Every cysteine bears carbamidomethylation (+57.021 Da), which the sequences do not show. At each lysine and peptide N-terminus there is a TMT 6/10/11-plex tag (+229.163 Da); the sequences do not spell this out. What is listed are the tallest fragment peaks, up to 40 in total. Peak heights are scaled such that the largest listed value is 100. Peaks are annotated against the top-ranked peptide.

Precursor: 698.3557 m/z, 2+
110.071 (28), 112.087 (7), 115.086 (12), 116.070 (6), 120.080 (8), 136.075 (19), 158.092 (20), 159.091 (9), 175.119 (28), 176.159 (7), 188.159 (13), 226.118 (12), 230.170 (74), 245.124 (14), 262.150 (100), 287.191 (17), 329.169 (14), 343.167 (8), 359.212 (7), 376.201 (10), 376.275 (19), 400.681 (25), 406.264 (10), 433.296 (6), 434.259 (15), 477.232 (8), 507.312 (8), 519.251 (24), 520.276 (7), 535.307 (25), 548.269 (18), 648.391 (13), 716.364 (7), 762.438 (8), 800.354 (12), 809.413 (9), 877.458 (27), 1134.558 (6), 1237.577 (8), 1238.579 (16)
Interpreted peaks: {"y1 +R": 175.12, "y2 +S": 262.15, "y5 +AAN(deam)": 519.25, "b1 +G": 287.19, "b2 +F": 434.26, "b3 +T": 535.31, "b4 +L": 648.39, "b5 +N": 762.44, "b6 +D": 877.46, "b9 +AAN(deam)": 1134.56, "y1-NH3": 158.09, "y2-NH3": 245.12, "a2": 406.26, "a3": 507.31, "R-NH3 immonium": 112.09, "F immonium": 120.08, "tag ion": 230.17}
Sequences that fit: {"GFTLNDAAN(deam)SR": "high"}
Modifications: deamidation on N9
Elemental formula: C56[13C]4H95N16[15N]O21
Calculated mass: 1394.6993 Da
Error: -1.8 ppm
Share of listed intensity explained: 59%
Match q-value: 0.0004
Protein's organism: Homo sapiens
Observed mass: 1394.697 Da

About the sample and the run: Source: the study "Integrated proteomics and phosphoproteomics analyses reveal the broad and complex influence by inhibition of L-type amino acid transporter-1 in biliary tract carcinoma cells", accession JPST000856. The origin of the sample is Homo sapiens. Sample details: strain: KKU-213; material: biliary tract cancer cells; extract: whole proteome. Cleaved with trypsin. Tandem mass spectra were obtained on Q Exactive.